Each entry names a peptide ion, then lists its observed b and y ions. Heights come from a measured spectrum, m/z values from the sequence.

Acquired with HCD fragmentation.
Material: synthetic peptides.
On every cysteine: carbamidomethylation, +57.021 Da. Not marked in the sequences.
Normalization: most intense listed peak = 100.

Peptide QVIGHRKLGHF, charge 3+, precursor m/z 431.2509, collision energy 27
ion 166.09: 35.01 [y1]
ion 228.13: 9.00 [b2]
ion 303.15: 5.00 [y2]
ion 360.17: 4.00 [y3]
ion 379.23: 5.00 [y6 2+]
ion 410.25: 8.00 [b7 2+]
ion 447.76: 15.00 [y7 2+]
ion 476.27: 83.01 [y8 2+]
ion 532.81: 100.00 [y9 2+]
ion 563.83: 22.00 [b10 2+]
ion 582.34: 18.99 [y10 2+]

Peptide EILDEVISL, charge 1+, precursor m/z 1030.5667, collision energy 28
ion 219.13: 3.00 [y2]
ion 243.13: 16.00 [b2]
ion 332.22: 3.00 [y3]
ion 356.22: 10.00 [b3]
ion 471.24: 28.00 [b4]
ion 600.29: 62.99 [b5]
ion 699.36: 100.00 [b6]
ion 812.44: 15.00 [b7]
ion 899.47: 6.00 [b8]

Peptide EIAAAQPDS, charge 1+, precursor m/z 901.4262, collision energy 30
ion 221.08: 24.00 [y2]
ion 243.13: 18.99 [b2]
ion 314.17: 48.00 [b3]
ion 318.13: 100.00 [y3]
ion 385.21: 58.98 [b4]
ion 446.19: 9.00 [y4]
ion 456.25: 40.99 [b5]
ion 584.30: 21.00 [b6]
ion 796.38: 7.00 [b8]

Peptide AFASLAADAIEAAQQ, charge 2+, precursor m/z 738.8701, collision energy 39
ion 147.08: 100.00 [y1]
ion 219.11: 85.89 [b2]
ion 275.14: 23.07 [y2]
ion 290.15: 33.33 [b3]
ion 346.17: 7.69 [y3]
ion 377.18: 14.10 [b4]
ion 417.21: 3.85 [y4]
ion 490.27: 10.25 [b5]
ion 546.25: 1.28 [y5]
ion 561.30: 10.25 [b6]
ion 632.34: 5.13 [b7]
ion 659.34: 1.28 [y6]
ion 730.37: 1.28 [y7]
ion 747.37: 14.10 [b8]
ion 818.40: 11.54 [b9]
ion 931.49: 2.56 [b10]

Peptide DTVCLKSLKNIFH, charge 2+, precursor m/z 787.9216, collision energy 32
ion 156.08: 100.00 [y1]
ion 217.08: 12.00 [b2]
ion 303.15: 29.00 [y2]
ion 316.15: 8.00 [b3]
ion 416.23: 5.00 [y3]
ion 476.18: 12.00 [b4]
ion 530.27: 6.00 [y4]
ion 550.33: 2.00 [y9 2+]
ion 580.31: 5.00 [b10 2+]
ion 589.27: 4.00 [b5]
ion 630.35: 13.00 [y10 2+]
ion 636.85: 2.00 [b11 2+]
ion 658.37: 7.00 [y5]
ion 679.88: 7.00 [y11 2+]
ion 710.39: 1.00 [b12 2+]
ion 717.36: 2.00 [b6]
ion 730.41: 7.00 [y12 2+]
ion 771.45: 3.00 [y6]
ion 804.39: 6.00 [b7]
ion 858.48: 17.00 [y7]
ion 917.48: 4.00 [b8]
ion 986.58: 15.00 [y8]
ion 1045.57: 2.00 [b9]
ion 1099.66: 7.00 [y9]
ion 1159.61: 3.00 [b10]
ion 1259.69: 5.00 [y10]
ion 1272.70: 6.00 [b11]
ion 1419.77: 7.00 [b12]

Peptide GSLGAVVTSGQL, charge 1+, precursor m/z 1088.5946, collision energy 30
ion 258.14: 5.10 [b3]
ion 260.16: 15.31 [y2]
ion 315.17: 15.31 [b4]
ion 317.18: 14.28 [y3]
ion 386.20: 69.38 [b5]
ion 404.21: 19.38 [y4]
ion 485.27: 100.00 [b6]
ion 505.26: 34.69 [y5]
ion 584.34: 39.79 [b7]
ion 604.33: 29.59 [y6]
ion 685.39: 23.47 [b8]
ion 703.40: 6.12 [y7]
ion 772.42: 6.12 [b9]
ion 829.44: 4.08 [b10]

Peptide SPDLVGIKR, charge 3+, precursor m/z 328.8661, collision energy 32
ion 175.12: 50.00 [y1]
ion 185.09: 16.00 [b2]
ion 237.16: 10.00 [y4 2+]
ion 286.70: 20.00 [y5 2+]
ion 300.12: 8.00 [b3]
ion 303.21: 30.00 [y2]
ion 343.24: 6.00 [y6 2+]
ion 400.75: 6.00 [y7 2+]
ion 416.30: 12.00 [y3]
ion 473.32: 100.00 [y4]
ion 572.39: 64.01 [y5]
ion 685.47: 14.00 [y6]
ion 800.50: 24.00 [y7]

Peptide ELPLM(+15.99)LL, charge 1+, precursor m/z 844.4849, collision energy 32
ion 243.13: 9.00 [b2]
ion 245.19: 5.00 [y2]
ion 340.19: 7.00 [b3]
ion 392.22: 42.99 [y3]
ion 453.27: 7.00 [b4]
ion 505.31: 7.00 [y4]
ion 600.31: 14.00 [b5]
ion 602.36: 100.00 [y5]
ion 713.39: 6.00 [b6]
ion 715.44: 2.00 [y6]

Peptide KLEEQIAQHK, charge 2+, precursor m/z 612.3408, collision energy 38
ion 147.11: 28.00 [y1]
ion 242.19: 22.00 [b2]
ion 284.17: 100.00 [y2]
ion 371.23: 16.00 [b3]
ion 412.23: 18.01 [y3]
ion 483.27: 54.00 [y4]
ion 548.29: 10.00 [y9 2+]
ion 596.35: 26.00 [y5]
ion 628.33: 16.00 [b5]
ion 724.41: 24.00 [y6]
ion 741.41: 14.00 [b6]
ion 853.45: 30.00 [y7]
ion 940.51: 20.00 [b8]
ion 982.50: 66.02 [y8]
ion 1077.57: 8.00 [b9]
ion 1095.58: 54.00 [y9]

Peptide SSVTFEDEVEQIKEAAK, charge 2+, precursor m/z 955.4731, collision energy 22
ion 147.11: 32.01 [y1]
ion 218.15: 38.99 [y2]
ion 289.19: 29.00 [y3]
ion 375.19: 46.00 [b4]
ion 418.23: 58.01 [y4]
ion 522.26: 18.01 [b5]
ion 546.32: 45.00 [y5]
ion 651.30: 27.00 [b6]
ion 659.41: 18.99 [y6]
ion 766.33: 18.01 [b7]
ion 768.38: 56.98 [y13 2+]
ion 787.47: 24.00 [y7]
ion 818.91: 100.00 [y14 2+]
ion 868.44: 27.00 [y15 2+]
ion 882.42: 24.00 [b16 2+]
ion 916.51: 50.00 [y8]
ion 994.44: 20.00 [b9]
ion 1015.58: 31.01 [y9]
ion 1144.62: 34.01 [y10]
ion 1259.65: 43.99 [y11]
ion 1388.69: 58.98 [y12]
ion 1535.76: 17.00 [y13]
ion 1621.76: 18.99 [b14]

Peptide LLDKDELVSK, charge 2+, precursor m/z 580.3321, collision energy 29
ion 147.11: 72.02 [y1]
ion 227.18: 20.00 [b2]
ion 234.14: 56.01 [y2]
ion 333.21: 11.00 [y3]
ion 342.20: 13.00 [b3]
ion 409.73: 12.00 [y7 2+]
ion 467.25: 31.01 [y8 2+]
ion 523.79: 62.99 [y9 2+]
ion 575.34: 11.00 [y5]
ion 585.32: 18.99 [b5]
ion 690.37: 30.00 [y6]
ion 714.37: 13.00 [b6]
ion 818.46: 41.99 [y7]
ion 827.45: 22.00 [b7]
ion 926.52: 22.00 [b8]
ion 933.49: 100.00 [y8]
ion 1013.55: 13.00 [b9]
ion 1046.57: 18.01 [y9]

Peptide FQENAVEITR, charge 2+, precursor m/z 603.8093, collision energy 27
ion 175.12: 3.00 [y1]
ion 276.13: 49.00 [b2]
ion 276.17: 8.00 [y2]
ion 389.25: 8.00 [y3]
ion 405.18: 10.00 [b3]
ion 518.29: 25.00 [y4]
ion 519.22: 2.00 [b4]
ion 530.28: 6.00 [y9 2+]
ion 590.26: 5.00 [b5]
ion 617.36: 26.00 [y5]
ion 688.40: 17.00 [y6]
ion 802.44: 33.01 [y7]
ion 931.48: 100.00 [y8]
ion 1059.54: 3.00 [y9]